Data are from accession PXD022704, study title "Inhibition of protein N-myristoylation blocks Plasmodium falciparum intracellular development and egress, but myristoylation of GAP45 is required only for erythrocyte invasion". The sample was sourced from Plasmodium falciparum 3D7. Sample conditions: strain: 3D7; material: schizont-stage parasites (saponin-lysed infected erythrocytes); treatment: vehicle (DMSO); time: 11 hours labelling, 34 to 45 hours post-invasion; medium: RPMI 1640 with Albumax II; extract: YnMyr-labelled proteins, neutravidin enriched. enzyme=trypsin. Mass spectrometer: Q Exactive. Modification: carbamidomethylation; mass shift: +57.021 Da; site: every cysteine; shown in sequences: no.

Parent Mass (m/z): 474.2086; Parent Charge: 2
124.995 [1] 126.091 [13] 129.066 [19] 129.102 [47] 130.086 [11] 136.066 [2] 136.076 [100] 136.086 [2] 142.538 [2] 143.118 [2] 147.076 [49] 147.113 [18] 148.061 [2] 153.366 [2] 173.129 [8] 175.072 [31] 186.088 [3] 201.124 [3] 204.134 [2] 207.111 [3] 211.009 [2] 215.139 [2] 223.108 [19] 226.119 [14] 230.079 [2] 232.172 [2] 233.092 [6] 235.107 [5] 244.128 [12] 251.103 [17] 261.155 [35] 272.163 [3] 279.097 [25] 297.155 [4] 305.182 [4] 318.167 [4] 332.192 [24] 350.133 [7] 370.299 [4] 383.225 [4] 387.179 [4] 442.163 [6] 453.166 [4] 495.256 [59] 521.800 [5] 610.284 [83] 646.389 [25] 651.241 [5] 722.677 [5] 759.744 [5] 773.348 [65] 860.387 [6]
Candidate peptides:
- SSYDYANK | 99%
Calculated monoisotopic mass: 946.4032 Da | Explained intensity: 81% | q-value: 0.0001 | Protein match: DNA-directed RNA polymerase II 16 kDa subunit, putative (PF3D7_0205500, O96150) | Location: 53-60 | Measured neutral mass: 946.403 Da
Peaks accounted for: 129.102 (y1-H2O) | 130.086 (y1-NH3) | 136.076 (Imm-Y) | 147.076 (a2) | 147.113 (y1) | 175.072 (b2) | 186.088 (internal-AN) | 207.111 (internal-YA-CO) | 223.108 (internal-SY-CO) | 233.092 (internal-SY-H2O) | 235.107 (internal-YA) | 244.128 (y2-NH3) | 251.103 (internal-SY) | 261.155 (y2) | 279.097 (internal-YD) | 332.192 (y3) | 350.133 (internal-DYA) | 387.179 (y6^2+) | 442.163 (internal-YDY) | 453.166 (b4) | 495.256 (y4) | 610.284 (y5) | 773.348 (y6) | 860.387 (y7)